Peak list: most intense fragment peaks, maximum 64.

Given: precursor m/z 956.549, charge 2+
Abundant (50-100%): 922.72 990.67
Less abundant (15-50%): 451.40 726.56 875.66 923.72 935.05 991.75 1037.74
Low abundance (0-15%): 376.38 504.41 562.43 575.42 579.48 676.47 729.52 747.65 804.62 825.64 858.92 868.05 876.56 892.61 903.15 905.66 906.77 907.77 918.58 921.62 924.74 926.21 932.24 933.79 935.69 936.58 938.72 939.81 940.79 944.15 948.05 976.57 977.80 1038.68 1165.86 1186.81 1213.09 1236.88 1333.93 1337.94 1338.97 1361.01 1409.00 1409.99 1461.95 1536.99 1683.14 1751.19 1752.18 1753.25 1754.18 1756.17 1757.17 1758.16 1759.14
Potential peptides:
- (tmtpro)-AQATAQDPVFQK(tmtpro) | very strong, 99%
PTMs: a TMTpro tag on the N-terminus and a TMTpro tag on K12 | Calculated monoisotopic mass: 1911.0711 Da | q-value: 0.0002 | Organism: Homo sapiens | Order not fixed by the main ion series: none
What each peak is: y1+ = 451.40, y2+ = 579.48, y3+ = 726.56, y4+ = 825.64, y5+ = 922.72, y6+ = 1037.74, y7+ = 1165.86, y8+ = 1236.88, y9+ = 1337.94, y10+ = 1409.00, y11+ = 1536.99, b1+ = 376.38, b2+ = 504.41, b3+ = 575.42, b4+ = 676.47, b5+ = 747.65, b6+ = 875.66, b7+ = 990.67, b9+ = 1186.81, b10+ = 1333.93, b11+ = 1461.95, y2-NH3+ = 562.43, y5-NH3+ = 905.66, b5-H2O+ = 729.52, b6+ iso1 = 876.56, y5+ iso1 = 923.72, b7+ iso1 = 991.75, y6+ iso1 = 1038.68, y9+ iso1 = 1338.97, y10+ iso1 = 1409.99

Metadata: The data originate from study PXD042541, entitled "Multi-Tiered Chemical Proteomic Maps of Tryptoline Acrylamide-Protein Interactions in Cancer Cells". The sample derives from Homo sapiens. Recorded for this sample: strain: Ramos; material: cells. Peptides were generated by digestion with trypsin. Frag. method: CID. The fragment scans are low resolution (about ±0.5 m/z).